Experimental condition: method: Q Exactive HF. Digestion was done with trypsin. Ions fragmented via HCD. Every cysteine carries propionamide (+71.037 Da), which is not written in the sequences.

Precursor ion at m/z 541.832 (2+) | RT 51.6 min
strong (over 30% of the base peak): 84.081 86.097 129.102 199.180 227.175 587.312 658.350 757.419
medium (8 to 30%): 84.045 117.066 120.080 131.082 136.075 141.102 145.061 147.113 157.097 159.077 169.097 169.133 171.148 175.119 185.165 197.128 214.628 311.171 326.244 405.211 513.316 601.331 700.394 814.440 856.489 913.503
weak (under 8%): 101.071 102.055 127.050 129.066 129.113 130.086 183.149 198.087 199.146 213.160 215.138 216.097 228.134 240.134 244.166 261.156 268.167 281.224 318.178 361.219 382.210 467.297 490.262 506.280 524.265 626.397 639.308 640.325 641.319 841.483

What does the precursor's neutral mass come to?
1081.649 Da, the result of (m/z minus 1.00728) times 2.

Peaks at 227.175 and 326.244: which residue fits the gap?
The residue matching the gap of 99.069 is valine (V), residue mass 99.068.

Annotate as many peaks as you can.
- y1 +K, 147.113
- y2 +N, 261.156
- y3 +G, 318.178
- y4 +S, 405.211
- y6 +PV, 601.331
- y7 +G, 658.350
- y8 +V, 757.419
- y9 +V, 856.489
- b2 +IL, 227.175
- b3 +V, 326.244
- y1-H2O, 129.102
- y1-NH3, 130.086
- y7-NH3, 641.319
- a2, 199.180
- SG-CO internal, 117.066
- SG-H2O internal, 127.050
- SG internal, 145.061
- VG internal, 157.097
- PV-CO internal, 169.133
- VV-CO internal, 171.148
- LV-CO internal, 185.165
- PV internal, 197.128
- VV internal, 199.146
- LV internal, 213.160
- immonium K-NH3, 84.081
- immonium L/I, 86.097

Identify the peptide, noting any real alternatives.
ILVVGPVSGNK
Estimated probability: 99%